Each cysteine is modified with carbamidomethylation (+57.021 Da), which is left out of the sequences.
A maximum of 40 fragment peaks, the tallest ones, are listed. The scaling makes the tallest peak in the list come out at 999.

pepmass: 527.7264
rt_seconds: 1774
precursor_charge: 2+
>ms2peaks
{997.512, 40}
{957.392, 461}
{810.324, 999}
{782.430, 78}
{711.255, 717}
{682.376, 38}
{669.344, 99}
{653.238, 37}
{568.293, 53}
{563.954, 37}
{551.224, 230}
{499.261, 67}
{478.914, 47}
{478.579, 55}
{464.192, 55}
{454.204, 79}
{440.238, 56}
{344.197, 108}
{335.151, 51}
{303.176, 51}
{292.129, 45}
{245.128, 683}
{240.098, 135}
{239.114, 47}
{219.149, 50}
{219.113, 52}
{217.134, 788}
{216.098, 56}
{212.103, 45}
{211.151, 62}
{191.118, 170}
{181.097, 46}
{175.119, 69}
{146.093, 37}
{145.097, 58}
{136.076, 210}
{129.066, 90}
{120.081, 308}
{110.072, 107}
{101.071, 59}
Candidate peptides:
#1 PFVCSECR	0.99
Modified residues: only the fixed ones
Precursor error: +1.0 ppm
Source protein: Zinc finger protein 432 (ZNF432, O94892)
Location: 624-631
Taxon: Homo sapiens
Neutral mass: 1053.438 Da
Fragment matches: 175.119 -> y1 | 335.151 -> y2 | 464.192 -> y3 | 551.224 -> y4 | 711.255 -> y5 | 810.324 -> y6 | 957.392 -> y7 | 245.128 -> b2 | 344.197 -> b3 | 217.134 -> a2 | 120.081 -> immonium F

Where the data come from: Sample: Homo sapiens. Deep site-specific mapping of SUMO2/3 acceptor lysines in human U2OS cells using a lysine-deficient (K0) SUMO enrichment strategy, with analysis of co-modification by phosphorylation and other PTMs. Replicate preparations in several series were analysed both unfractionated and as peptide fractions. Experimental condition: strain: U2OS; material: cells; method: Q Exactive HF. Protein digestion was performed with trypsin. The peptide ions were fragmented by HCD.